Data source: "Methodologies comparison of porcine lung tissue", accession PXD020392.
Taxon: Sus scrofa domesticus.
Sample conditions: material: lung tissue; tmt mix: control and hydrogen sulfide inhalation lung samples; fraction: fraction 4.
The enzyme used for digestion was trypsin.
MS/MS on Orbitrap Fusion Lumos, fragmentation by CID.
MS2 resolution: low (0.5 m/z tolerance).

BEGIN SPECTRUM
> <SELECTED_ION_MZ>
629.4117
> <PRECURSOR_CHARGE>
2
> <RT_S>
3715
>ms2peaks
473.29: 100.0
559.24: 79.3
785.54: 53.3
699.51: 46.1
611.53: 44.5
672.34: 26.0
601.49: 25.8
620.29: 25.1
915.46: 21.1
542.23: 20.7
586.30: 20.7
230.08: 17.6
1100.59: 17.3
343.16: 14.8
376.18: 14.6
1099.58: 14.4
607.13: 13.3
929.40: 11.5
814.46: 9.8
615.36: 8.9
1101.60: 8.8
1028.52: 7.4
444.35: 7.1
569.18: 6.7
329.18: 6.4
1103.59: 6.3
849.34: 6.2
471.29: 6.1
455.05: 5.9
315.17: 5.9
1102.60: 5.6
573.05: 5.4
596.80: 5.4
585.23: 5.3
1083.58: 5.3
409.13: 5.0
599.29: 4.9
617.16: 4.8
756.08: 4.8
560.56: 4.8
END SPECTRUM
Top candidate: [TMT6plex]-LTDIIPK[TMT6plex] [0.99]
Chemical formula: C53[13C]8H106N10[15N]2O15 | Calculated monoisotopic mass: 1256.8110 Da | Share of listed intensity explained: 63% | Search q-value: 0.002
Matched peaks: a1 (315.17) | b1 (343.16) | y1 (376.18) | b2 (444.35) | y2 (473.29) | b3-NH3 (542.23) | b3 (559.24) | y3 (586.30) | prec-H2O(2+) (620.29) | b4 (672.34) | y4 (699.51) | b5 (785.54) | y5 (814.46) | y6 (915.46)